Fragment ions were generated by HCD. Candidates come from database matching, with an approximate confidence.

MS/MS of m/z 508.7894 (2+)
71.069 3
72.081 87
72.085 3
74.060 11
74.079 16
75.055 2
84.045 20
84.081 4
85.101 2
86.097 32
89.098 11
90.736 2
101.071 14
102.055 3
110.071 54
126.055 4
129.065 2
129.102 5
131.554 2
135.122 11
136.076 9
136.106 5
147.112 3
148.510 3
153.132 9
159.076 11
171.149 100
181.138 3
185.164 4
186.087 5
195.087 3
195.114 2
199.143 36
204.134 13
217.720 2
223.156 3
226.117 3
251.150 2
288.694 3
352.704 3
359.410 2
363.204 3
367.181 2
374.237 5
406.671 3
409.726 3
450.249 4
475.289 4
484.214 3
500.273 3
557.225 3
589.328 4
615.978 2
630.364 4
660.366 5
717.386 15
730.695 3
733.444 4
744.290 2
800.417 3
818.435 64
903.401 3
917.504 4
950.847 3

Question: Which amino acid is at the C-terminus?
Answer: That is lysine (K).

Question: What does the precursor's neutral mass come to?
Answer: Applying (m/z − 1.00728) × 2 yields 1015.564 Da.

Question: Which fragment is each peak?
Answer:
* 147.112 = y1 +K
* 204.134 = y2 +G
* 374.237 = y4 +GI
* 475.289 = y5 +T
* 589.328 = y6 +N
* 660.366 = y7 +A
* 717.386 = y8 +G
* 818.435 = y9 +T
* 409.726 = y9 2+
* 917.504 = y10 +V
* 199.143 = b2 +VV
* 129.102 = y1-H2O
* 800.417 = y9-H2O
* 450.249 = y10-H2O 2+
* 171.149 = a2
* 500.273 = precursor-NH3 2+
* 101.071 = int GA-CO
* 129.065 = int GA
* 159.076 = int TG
* 186.087 = int AN
* 72.081 = Imm-V
* 74.060 = Imm-T
* 84.081 = Imm-K-NH3
* 86.097 = Imm-L/I

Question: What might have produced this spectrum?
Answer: VVTGANTGIGK (99%)